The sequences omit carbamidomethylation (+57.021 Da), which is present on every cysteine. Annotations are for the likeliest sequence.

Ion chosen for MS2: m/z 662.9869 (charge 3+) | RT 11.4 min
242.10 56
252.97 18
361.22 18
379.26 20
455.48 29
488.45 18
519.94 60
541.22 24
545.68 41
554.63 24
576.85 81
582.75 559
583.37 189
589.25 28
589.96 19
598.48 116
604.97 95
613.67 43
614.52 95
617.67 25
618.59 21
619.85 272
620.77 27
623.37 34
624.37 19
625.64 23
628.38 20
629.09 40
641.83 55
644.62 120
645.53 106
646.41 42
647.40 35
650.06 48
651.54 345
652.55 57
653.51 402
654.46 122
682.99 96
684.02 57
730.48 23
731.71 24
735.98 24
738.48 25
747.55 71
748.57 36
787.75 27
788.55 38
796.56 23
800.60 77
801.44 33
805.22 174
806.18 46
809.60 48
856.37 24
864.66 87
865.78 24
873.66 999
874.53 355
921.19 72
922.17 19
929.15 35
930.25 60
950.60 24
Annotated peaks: y10^2 (682.99) | y11^2 (747.55) | y12^2 (805.22) | y13^2 (873.66) | y13^3 (582.75) | b2 (242.10) | b3 (379.26) | b5 (623.37) | b13^2 (856.37) | b14^3 (614.52) | y13-H2O^2 (864.66) | y13-H2O^3 (576.85)
Top candidate: LQHDEMRQPYYIHEK
Assignment confidence: 99%
PTMs: none; Monoisotopic mass: 1985.9418 Da; Explained intensity: 39%; Backbone bonds with an ion: 6 of 14; Protein: Uncharacterized protein (Tb08.5H5.480, Q57UJ2); Location: 47-61

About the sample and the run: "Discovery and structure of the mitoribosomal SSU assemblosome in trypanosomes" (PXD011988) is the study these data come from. Derived from Trypanosoma brucei brucei TREU927. The digest was prepared with trypsin. Instrument for these spectra: LTQ Orbitrap Elite. Fragment m/z values are accurate only to about 0.5.